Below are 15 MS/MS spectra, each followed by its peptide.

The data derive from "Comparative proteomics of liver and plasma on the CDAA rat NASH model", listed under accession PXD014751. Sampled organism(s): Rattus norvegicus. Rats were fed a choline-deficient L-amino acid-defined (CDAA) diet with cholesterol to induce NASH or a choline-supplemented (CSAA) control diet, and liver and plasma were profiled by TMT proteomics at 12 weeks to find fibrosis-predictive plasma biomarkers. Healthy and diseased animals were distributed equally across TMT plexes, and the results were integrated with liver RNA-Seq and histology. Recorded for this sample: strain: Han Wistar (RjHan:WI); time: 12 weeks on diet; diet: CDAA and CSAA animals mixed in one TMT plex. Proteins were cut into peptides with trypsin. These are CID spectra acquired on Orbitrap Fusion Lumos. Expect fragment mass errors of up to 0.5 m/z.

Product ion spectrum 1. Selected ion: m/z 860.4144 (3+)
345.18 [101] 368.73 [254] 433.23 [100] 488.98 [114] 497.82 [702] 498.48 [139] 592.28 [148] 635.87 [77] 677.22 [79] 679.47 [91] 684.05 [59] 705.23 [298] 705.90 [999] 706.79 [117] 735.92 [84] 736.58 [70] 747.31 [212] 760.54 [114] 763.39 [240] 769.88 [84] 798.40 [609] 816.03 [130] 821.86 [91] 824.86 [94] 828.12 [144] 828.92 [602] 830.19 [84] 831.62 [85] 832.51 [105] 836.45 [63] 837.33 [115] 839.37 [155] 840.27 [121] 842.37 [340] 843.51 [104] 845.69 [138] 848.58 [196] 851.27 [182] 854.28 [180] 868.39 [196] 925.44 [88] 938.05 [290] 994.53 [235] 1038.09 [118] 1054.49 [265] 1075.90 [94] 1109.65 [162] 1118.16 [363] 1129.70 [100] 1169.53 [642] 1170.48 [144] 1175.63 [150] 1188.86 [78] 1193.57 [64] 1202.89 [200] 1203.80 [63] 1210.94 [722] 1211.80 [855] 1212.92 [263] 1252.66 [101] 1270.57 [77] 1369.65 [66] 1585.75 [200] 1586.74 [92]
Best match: (tmt)-DC(cam)SIYGEDTVTDEEGK(tmt)FR
ID confidence: secure
Not ruled out: none
Explained peaks:
mz,ion
705.90,y10^2+
497.82,y6^2+
1169.53,b8
1118.16,y17^2+
938.05,y14^2+
1054.49,b7
368.73,y4^2+
763.39,y11^2+
994.53,y6
1585.75,b12
868.39,b5
1109.65,y7
592.28,b3
1170.48,b8 iso1
828.12,y12^2+
1038.09,y16^2+
345.18,b1
433.23,y5^2+
1129.70,b16^2+
1586.74,b12 iso1
679.47,y3
925.44,b6
735.92,b11^2+
1270.57,b9
635.87,b9^2+
736.58,y4
1369.65,b10
1193.57,y8-NH3

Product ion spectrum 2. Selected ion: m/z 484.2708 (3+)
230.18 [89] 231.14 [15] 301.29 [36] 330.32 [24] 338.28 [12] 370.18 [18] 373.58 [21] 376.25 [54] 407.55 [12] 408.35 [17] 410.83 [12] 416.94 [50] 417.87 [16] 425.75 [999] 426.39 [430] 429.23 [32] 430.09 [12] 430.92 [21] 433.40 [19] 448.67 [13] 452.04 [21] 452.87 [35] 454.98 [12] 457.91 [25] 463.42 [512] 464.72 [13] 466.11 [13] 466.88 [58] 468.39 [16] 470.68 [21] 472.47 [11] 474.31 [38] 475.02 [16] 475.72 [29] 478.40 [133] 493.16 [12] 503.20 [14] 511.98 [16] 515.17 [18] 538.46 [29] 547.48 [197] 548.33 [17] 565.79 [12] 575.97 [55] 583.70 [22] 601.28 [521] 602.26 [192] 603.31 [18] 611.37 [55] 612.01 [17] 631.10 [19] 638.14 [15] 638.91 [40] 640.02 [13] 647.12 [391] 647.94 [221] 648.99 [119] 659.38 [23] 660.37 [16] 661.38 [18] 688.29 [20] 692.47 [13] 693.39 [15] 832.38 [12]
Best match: (tmt)-AGAGDSSGSRK(tmt)
ID confidence: secure
Not ruled out: none
Explained peaks:
mz,ion
425.75,y6^2+
601.28,b5
547.48,y9^2+
602.26,b5 iso1
478.40,p-H2O^3+
575.97,y10^2+
376.25,y1
429.23,b3
659.38,y4-NH3
688.29,b6
430.09,b3 iso1

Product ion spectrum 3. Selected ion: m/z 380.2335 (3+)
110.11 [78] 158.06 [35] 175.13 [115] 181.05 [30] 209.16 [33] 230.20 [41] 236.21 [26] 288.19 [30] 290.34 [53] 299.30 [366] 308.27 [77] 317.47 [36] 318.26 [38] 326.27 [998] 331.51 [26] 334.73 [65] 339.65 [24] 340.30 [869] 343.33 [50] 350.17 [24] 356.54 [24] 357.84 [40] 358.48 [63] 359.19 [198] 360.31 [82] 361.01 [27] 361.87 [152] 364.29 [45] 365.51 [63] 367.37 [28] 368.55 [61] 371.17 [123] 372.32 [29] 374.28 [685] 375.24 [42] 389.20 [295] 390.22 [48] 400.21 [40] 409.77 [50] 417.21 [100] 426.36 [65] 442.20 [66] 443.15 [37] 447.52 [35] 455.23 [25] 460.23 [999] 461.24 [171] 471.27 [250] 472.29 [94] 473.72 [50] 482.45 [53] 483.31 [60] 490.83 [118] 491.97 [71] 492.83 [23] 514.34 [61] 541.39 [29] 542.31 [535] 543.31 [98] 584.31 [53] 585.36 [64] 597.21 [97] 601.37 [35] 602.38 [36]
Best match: (tmt)-IQAHATLR
ID confidence: secure
Not ruled out: none
Explained peaks:
mz,ion
460.23,y4
340.30,b4^2+
374.28,p-H2O^3+
542.31,b3
299.30,y5^2+
389.20,y3
471.27,b2
461.24,y4 iso1
371.17,y3-H2O
175.13,y1
417.21,b6-H2O^2+
543.31,b3 iso1
597.21,y5
472.29,b2 iso1
110.11,immonium H
514.34,a3
390.22,y3 iso1
288.19,y2
372.32,y3-H2O iso1

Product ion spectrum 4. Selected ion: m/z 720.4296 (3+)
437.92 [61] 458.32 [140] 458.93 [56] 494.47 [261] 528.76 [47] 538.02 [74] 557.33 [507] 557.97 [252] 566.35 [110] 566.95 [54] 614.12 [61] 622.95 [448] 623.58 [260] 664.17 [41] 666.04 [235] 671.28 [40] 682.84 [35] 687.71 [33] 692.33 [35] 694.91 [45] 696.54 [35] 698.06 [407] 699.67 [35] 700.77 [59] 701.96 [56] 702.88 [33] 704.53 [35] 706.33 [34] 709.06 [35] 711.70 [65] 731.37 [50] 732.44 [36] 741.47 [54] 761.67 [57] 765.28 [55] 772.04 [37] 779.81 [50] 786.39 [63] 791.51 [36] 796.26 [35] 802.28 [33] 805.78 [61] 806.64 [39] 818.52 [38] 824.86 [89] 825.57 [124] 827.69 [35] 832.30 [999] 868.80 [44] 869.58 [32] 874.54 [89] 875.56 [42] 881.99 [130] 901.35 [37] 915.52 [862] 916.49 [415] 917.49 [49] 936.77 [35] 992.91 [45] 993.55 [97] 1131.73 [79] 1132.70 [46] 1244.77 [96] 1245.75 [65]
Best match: (tmt)-FLLTGLLSGLPSPQFAIR
ID confidence: probable
Not ruled out: none
Explained peaks:
mz,ion
915.52,y8
557.33,b9-H2O^2+
622.95,b10^2+
916.49,y8 iso1
494.47,b7^2+
458.32,y8^2+
566.35,b9^2+
993.55,b17^2+
1244.77,b10
874.54,b6
1131.73,b9
1245.75,b10 iso1
731.37,y6
1132.70,b9 iso1
875.56,b6 iso1
704.53,b4

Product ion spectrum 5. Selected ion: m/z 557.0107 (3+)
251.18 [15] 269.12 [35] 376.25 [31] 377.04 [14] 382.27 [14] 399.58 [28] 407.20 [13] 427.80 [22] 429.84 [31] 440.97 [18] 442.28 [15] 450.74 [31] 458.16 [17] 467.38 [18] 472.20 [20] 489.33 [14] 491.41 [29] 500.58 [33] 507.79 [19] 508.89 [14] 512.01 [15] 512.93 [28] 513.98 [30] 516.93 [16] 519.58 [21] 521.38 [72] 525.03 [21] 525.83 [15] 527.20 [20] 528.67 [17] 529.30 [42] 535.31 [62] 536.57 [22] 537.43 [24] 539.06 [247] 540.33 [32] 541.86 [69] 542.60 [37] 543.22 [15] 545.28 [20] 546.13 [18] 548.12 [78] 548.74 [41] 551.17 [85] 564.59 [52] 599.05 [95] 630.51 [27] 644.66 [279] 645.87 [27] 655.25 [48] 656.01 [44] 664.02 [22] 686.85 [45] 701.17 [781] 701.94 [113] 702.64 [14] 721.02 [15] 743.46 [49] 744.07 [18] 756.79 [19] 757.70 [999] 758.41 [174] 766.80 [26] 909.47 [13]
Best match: (tmt)-LK(tmt)LSVQC(cam)LLH
ID confidence: secure
Not ruled out: none
Explained peaks:
mz,ion
757.70,b9^2+
701.17,b8^2+
644.66,b7^2+
551.17,p-H2O^3+
564.59,b6^2+
269.12,y2
664.02,y9^2+

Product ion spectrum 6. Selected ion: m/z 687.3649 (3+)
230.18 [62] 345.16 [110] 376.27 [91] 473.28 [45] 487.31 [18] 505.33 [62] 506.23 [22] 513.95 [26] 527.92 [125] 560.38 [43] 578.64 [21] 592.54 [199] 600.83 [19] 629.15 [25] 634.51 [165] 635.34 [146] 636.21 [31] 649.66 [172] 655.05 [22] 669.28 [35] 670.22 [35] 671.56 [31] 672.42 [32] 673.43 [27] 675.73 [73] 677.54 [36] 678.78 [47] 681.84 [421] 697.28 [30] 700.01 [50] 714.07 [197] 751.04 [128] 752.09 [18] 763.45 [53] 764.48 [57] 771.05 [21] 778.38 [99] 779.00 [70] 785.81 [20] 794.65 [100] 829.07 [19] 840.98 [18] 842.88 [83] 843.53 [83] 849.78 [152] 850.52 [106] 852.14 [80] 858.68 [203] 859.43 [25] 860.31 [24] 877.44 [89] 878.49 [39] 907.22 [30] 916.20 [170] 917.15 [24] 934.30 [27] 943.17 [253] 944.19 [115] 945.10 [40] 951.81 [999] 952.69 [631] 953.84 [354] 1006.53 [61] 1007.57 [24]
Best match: (tmt)-DQSHK(tmt)ENEEEK(tmt)
ID confidence: secure
Not ruled out: none
Explained peaks:
mz,ion
858.68,y10^2+
592.54,b6^2+
714.07,b8^2+
649.66,b7^2+
634.51,y3
751.04,y8^2+
527.92,b5^2+
345.16,b1
794.65,y9^2+
778.38,b9^2+
376.27,y1
877.44,y5
842.88,b10^2+
505.33,y2
1006.53,y6
763.45,y4
473.28,b2
560.38,b3
878.49,y5 iso1
697.28,b4
1007.57,y6 iso1
506.23,y2 iso1

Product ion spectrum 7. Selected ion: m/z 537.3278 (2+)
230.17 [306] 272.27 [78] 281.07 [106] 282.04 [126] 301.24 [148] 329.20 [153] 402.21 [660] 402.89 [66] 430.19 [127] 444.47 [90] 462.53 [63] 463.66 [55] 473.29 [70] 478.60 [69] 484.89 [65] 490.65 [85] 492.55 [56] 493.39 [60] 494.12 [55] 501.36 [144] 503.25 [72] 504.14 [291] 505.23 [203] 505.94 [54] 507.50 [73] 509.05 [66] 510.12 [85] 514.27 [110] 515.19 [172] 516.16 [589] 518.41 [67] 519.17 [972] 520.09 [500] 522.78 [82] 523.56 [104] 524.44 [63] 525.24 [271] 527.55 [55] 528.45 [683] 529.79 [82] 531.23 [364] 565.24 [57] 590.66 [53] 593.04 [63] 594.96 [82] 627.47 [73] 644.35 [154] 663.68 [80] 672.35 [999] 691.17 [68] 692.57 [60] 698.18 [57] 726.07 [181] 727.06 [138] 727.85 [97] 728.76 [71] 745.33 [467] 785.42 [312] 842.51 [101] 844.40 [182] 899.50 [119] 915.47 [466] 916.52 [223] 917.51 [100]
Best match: (tmt)-VTLELGGR
ID confidence: secure
Not ruled out: none
Explained peaks:
mz,ion
672.35,b4
528.45,p-H2O^2+
402.21,y4
745.33,y7
531.23,y5
785.42,b5
525.24,b3-H2O
644.35,y6
329.20,b1
301.24,a1
430.19,b2
899.50,b7
842.51,b6

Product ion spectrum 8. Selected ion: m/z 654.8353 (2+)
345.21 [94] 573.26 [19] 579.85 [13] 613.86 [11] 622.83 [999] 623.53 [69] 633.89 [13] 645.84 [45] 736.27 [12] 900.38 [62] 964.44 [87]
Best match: (tmt)-M(ox)ETELDGLR
ID confidence: probable
Not ruled out: none
Explained peaks:
mz,ion
345.21,y3
964.44,b6
645.84,p-H2O^2+
736.27,b4

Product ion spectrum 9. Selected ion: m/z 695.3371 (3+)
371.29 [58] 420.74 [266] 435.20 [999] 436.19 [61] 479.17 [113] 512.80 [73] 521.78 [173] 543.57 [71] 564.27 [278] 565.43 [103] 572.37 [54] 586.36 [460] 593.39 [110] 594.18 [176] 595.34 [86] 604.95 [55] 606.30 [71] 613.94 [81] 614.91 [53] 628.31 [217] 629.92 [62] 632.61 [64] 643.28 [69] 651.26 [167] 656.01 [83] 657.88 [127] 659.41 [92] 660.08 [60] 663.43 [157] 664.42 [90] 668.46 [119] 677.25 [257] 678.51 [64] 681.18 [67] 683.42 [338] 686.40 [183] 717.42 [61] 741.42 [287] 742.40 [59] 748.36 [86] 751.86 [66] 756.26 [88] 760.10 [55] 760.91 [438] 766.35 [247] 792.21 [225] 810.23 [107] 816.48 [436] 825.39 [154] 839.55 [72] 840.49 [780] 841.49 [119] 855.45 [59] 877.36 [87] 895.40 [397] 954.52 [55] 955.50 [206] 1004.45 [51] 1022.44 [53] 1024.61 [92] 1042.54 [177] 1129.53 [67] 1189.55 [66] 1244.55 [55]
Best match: (tmt)-DSPVLVDSFEDSEPYR
ID confidence: secure
Not ruled out: none
Explained peaks:
mz,ion
435.20,y3
840.49,b6
586.36,b9-H2O^2+
760.91,b12^2+
816.48,b13-H2O^2+
895.40,y7
741.42,b5
564.27,y4
420.74,b6^2+
766.35,y6
628.31,b4
955.50,b7
1042.54,b8
521.78,y8^2+ or b8^2+
651.26,y5
663.43,y11-H2O^2+
825.39,b13^2+
841.49,b6 iso1
877.36,y7-H2O
748.36,y6-H2O
613.94,y10-H2O^2+
1129.53,y9
1189.55,b9
751.86,b12-H2O^2+
436.19,y3 iso1
717.42,b11^2+
742.40,b5 iso1
1244.55,y10

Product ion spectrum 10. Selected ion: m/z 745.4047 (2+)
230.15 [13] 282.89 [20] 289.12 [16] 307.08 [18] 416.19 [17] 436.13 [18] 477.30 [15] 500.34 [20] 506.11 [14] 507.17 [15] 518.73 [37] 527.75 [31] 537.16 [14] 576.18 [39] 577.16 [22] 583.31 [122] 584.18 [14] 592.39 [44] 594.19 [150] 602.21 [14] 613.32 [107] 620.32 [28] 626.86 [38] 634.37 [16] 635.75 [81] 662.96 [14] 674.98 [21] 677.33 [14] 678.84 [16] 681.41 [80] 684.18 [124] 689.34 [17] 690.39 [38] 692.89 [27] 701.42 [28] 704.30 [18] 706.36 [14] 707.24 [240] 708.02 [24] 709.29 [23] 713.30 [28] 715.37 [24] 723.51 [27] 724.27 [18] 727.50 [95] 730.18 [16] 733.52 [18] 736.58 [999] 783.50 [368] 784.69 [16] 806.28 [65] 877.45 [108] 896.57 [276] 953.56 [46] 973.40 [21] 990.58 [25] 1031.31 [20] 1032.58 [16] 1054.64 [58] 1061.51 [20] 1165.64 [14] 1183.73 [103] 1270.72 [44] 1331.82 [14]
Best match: (tmt)-QAAIAVLGTESNS
ID confidence: secure
Not ruled out: none
Explained peaks:
mz,ion
736.58,p-H2O^2+
783.50,b6
896.57,b7
707.24,y7
594.19,y6
877.45,y9
613.32,b4
1183.73,b10
806.28,y8
1054.64,b9
953.56,b8
1270.72,b11
576.18,y6-H2O
690.39,y7-NH3
990.58,y10
973.40,y10-NH3
500.34,b3
436.13,y4
307.08,y3
784.69,b6 iso1
537.16,y5

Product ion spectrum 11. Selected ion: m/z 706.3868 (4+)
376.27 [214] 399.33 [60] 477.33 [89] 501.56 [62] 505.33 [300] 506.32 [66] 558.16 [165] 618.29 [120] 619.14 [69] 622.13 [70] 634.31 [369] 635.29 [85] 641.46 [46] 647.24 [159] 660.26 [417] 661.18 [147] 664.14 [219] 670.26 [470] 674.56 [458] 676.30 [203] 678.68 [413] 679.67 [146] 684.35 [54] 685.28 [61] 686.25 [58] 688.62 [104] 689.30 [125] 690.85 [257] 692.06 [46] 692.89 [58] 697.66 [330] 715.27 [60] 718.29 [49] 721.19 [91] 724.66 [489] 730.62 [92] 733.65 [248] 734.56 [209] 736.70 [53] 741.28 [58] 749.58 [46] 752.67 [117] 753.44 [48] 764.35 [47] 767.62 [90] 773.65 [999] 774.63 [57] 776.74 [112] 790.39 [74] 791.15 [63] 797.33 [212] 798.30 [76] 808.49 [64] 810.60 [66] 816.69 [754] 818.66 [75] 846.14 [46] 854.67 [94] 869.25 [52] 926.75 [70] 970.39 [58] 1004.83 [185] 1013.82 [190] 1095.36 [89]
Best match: (tmt)-GLTHPIRLLLEYTDSSYEEK(tmt)
ID confidence: secure
Not ruled out: none
Explained peaks:
mz,ion
773.65,b18^3+
816.69,b19^3+
634.31,y3
505.33,y2
376.27,y1
797.33,y4 or y11^2+
676.30,b16^3+ or y9^2+
1013.82,b16^2+
647.24,b15^3+
618.29,b14^3+
730.62,b17^3+
1095.36,b17^2+
635.29,y3 iso1
818.66,b12^2+
926.75,b14^2+
506.32,y2 iso1
399.33,y4^2+
869.25,b13^2+

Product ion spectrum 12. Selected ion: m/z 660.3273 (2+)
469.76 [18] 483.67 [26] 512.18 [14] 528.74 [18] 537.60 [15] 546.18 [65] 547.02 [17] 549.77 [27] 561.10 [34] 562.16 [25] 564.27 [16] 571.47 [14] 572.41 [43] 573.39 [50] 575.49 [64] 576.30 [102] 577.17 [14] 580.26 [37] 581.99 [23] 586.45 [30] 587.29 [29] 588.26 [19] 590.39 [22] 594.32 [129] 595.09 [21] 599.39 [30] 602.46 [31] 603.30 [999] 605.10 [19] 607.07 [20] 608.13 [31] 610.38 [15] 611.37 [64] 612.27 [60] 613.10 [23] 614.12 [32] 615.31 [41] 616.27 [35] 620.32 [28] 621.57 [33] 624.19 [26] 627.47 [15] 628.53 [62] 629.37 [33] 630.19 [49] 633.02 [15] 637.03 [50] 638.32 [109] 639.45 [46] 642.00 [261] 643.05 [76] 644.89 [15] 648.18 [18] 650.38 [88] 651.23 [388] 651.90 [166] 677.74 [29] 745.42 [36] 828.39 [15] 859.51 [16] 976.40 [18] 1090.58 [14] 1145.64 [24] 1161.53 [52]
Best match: (tmt)-NNSAENNTAR
ID confidence: probable
Not ruled out: none
Explained peaks:
mz,ion
651.23,p-H2O^2+
745.42,b5
599.39,b4-NH3
1145.64,b9

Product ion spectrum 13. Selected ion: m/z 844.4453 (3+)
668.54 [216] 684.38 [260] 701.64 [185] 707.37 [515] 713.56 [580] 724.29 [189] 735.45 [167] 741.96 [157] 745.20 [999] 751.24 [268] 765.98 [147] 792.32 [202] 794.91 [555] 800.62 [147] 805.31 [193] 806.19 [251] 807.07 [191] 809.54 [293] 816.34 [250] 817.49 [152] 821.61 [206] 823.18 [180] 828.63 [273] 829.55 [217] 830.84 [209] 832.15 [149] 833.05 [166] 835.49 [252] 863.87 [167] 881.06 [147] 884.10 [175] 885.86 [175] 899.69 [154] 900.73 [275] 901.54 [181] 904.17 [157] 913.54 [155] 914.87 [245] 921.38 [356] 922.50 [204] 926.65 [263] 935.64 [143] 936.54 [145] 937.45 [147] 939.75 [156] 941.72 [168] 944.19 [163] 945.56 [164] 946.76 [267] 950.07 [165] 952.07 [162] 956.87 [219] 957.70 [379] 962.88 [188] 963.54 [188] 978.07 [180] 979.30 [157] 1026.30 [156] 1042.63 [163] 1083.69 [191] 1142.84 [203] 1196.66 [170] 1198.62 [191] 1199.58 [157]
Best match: (tmt)-AFPLFMFLHGGYWQSGSK(tmt)
ID confidence: secure
Not ruled out: none
Explained peaks:
mz,ion
921.38,y6
806.19,b12^2+
668.54,y10^2+
922.50,y6 iso1
1198.62,y9
1083.69,b7
1196.66,b8
735.45,y5
1042.63,y16^2+
1199.58,y9 iso1
937.45,y14^2+
936.54,b6

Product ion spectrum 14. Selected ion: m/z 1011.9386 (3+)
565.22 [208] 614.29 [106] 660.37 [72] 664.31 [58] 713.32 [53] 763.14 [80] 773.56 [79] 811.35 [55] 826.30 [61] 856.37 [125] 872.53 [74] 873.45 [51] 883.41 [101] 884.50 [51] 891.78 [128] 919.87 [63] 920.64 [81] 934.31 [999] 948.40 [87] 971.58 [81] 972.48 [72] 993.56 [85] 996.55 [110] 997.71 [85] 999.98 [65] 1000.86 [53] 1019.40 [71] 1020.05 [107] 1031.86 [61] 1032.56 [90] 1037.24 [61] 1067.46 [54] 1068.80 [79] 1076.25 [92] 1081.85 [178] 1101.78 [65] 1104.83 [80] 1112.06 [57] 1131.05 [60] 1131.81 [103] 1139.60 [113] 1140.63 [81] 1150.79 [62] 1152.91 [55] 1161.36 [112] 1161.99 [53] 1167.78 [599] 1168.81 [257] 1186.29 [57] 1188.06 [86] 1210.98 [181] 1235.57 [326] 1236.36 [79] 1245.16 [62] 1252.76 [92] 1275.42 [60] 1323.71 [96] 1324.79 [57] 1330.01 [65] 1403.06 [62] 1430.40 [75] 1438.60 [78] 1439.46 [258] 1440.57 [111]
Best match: (tmt)-YGDVFSLQIAWK(tmt)PVVVINGLK(tmt)
ID confidence: secure
Not ruled out: none
Explained peaks:
mz,ion
934.31,b12^2+
1167.78,y9
1235.57,y18^2+
1168.81,y9 iso1
565.22,b3
1081.85,b15^2+
891.78,y12^2+
856.37,y11^2+ or y19-H2O^3+
1139.60,b8
1323.71,b10
1252.76,b9
1032.56,b14^2+
948.40,y13^2+
1188.06,b17^2+
993.56,b7-H2O
971.58,y7
1140.63,b8 iso1
763.14,y10^2+
773.56,y5
1068.80,y15^2+
872.53,y6
660.37,y4
1330.01,b20^2+
1150.79,y9-NH3
664.31,b4
1324.79,b10 iso1
811.35,b5
873.45,y6 iso1

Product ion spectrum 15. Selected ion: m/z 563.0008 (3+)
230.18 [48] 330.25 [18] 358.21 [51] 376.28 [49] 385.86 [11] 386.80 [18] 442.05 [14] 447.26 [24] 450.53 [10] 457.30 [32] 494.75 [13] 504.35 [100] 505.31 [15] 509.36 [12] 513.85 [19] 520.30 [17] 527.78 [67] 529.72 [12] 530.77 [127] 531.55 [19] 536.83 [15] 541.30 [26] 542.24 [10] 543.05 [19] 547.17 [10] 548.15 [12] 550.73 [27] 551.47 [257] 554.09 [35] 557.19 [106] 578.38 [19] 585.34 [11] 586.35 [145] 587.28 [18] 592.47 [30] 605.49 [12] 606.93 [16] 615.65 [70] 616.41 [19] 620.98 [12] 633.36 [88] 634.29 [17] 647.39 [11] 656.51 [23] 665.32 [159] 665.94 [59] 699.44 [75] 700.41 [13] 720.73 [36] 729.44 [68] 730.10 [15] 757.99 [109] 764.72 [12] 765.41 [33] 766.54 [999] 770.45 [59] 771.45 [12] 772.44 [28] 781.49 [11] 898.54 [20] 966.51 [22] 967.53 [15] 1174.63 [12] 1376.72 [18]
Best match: (tmt)-QVEIAQREGAK(tmt)
ID confidence: secure
Not ruled out: none
Explained peaks:
mz,ion
551.47,y8^2+
665.32,y10^2+
586.35,b3
557.19,p-H2O^3+
504.35,y3
633.36,y4
699.44,b4
527.78,b7^2+
770.45,b5
358.21,b1
376.28,y1
457.30,b2
592.47,b8^2+
772.44,y5-NH3
447.26,y2
898.54,b6
587.28,b3 iso1
634.29,y4 iso1
505.31,y3 iso1
700.41,b4 iso1
771.45,b5 iso1